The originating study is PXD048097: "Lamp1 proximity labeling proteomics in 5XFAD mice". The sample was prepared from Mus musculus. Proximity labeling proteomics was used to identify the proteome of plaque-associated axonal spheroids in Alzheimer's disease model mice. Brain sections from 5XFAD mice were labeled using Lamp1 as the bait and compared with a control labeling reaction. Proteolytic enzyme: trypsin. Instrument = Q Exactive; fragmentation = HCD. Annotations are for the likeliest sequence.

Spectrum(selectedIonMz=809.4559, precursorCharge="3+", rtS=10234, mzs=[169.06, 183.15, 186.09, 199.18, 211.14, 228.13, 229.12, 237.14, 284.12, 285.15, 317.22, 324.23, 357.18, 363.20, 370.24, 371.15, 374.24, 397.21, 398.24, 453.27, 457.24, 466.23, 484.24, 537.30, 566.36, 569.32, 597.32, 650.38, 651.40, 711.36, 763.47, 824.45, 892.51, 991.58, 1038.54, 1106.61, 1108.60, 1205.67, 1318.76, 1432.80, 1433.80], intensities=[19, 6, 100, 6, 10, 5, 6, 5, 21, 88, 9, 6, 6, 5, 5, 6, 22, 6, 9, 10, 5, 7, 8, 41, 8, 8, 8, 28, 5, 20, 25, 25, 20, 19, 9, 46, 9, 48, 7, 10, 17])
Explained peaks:
169.06  b2-NH3
183.15  int LP-CO
186.09  b2
211.14  int LP
228.13  int QV
229.12  int VE
284.12  int PAD
285.15  b3
317.22  y3
370.24  a4
371.15  int PADS
374.24  y4
397.21  int LPAD
398.24  b4
484.24  int PADSL
537.30  y5
597.32  int PADSLL
650.38  y6
763.47  y7
892.51  y8
991.58  y9
1106.61  y10
1108.60  b11
1205.67  y11
1318.76  y12
1432.80  y13
1433.80  y13 13C
Call: GQVLPADSLLNIVDVELIYGGIK (99%)
Modifications: none; Monoisotopic mass: 2425.3468 Da; Precursor mass error: -0.4 ppm; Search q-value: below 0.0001; Protein's organism: Mus musculus; Order not fixed by the main ion series: G1-Q2, P5-L10, G21-K23